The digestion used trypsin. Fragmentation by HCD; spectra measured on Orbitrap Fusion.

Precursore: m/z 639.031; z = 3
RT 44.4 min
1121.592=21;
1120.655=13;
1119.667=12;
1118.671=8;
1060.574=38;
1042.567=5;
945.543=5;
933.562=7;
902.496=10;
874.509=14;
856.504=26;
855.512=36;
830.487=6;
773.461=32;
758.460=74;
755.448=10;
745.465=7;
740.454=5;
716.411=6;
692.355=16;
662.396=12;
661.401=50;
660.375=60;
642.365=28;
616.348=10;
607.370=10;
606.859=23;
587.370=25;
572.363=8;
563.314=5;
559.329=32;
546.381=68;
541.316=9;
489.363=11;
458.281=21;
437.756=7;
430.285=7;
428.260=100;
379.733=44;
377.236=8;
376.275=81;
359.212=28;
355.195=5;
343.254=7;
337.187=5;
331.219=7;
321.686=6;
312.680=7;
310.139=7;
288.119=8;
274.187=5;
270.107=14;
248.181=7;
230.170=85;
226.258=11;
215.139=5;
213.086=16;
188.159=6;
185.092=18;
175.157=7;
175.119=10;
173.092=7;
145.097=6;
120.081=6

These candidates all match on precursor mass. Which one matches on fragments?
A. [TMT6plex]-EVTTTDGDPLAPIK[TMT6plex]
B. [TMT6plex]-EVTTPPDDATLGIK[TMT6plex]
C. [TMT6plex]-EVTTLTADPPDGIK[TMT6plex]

Candidate C: [TMT6plex]-EVTTLTADPPDGIK[TMT6plex].

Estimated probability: 0.99
Fragment annotation: [(145.097, "int. TA-CO"), (173.092, "int. TA"), (185.092, "int. DP-CO"), (213.086, "int. DP"), (215.139, "int. TL"), (230.170, "intact tag"), (270.107, "int. PDG"), (288.119, "int. TAD"), (310.139, "int. DPP"), (331.219, "a1"), (359.212, "b1"), (376.275, "y1"), (379.733, "y5++"), (428.260, "y6++"), (430.285, "a2"), (458.281, "b2"), (489.363, "y2"), (541.316, "b3-H2O"), (546.381, "y3"), (559.329, "b3"), (642.365, "b4-H2O"), (660.375, "b4"), (661.401, "y4"), (740.454, "y5-H2O"), (745.465, "a5"), (755.448, "b5-H2O"), (758.460, "y5"), (773.461, "b5"), (855.512, "y6"), (856.504, "b6-H2O"), (874.509, "b6"), (945.543, "b7"), (1042.567, "b8-H2O"), (1060.574, "b8")]